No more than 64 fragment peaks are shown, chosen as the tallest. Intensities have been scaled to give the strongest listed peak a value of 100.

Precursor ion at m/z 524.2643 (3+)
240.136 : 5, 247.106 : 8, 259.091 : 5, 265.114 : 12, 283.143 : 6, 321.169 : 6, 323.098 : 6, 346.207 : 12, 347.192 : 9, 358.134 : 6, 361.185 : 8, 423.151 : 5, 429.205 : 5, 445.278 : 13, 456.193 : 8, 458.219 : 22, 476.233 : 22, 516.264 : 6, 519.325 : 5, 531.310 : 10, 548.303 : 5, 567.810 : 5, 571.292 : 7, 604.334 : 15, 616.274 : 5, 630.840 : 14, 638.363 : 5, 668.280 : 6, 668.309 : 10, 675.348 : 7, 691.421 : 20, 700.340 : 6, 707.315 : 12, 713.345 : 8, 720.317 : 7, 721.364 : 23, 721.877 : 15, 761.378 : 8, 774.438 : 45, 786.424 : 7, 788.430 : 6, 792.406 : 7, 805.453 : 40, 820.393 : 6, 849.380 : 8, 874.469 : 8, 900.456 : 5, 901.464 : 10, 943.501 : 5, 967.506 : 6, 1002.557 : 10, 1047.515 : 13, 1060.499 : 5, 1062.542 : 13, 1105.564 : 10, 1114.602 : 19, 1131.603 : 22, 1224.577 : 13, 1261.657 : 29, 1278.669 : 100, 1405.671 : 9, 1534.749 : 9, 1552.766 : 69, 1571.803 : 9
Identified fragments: [(1278.669, "y10"), (1261.657, "y10-NH3"), (721.364, "y11++"), (1131.603, "y9"), (458.219, "y4-H2O"), (476.233, "y4"), (604.334, "y5"), (630.840, "y10-H2O++"), (1224.577, "b9"), (265.114, "a2"), (707.315, "b5-H2O"), (1002.557, "y8"), (668.309, "b10-H2O++"), (347.192, "y3"), (820.393, "b6-H2O")]
Putative IDs: {"EYFERLEKEEAK": "99%"}
Chemical formula: C70H107N17O24
Matched intensity: 38%
Bonds covered: 7 of 11
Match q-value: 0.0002
From protein: cAMP-dependent protein kinase type I-alpha regulatory subunit (PRKAR1A, P10644)
Residues: 52-63
Observed mass: 1569.771 Da
Stretches of unproven order: R5-E7, E10-K12

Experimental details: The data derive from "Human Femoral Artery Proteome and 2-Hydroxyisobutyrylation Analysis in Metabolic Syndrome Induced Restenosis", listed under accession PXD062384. The sample was taken from Homo sapiens. The enzyme used for digestion was trypsin. Instrument | timsTOF Pro. Charge deconvolution was applied to those fragments whose charge was readable.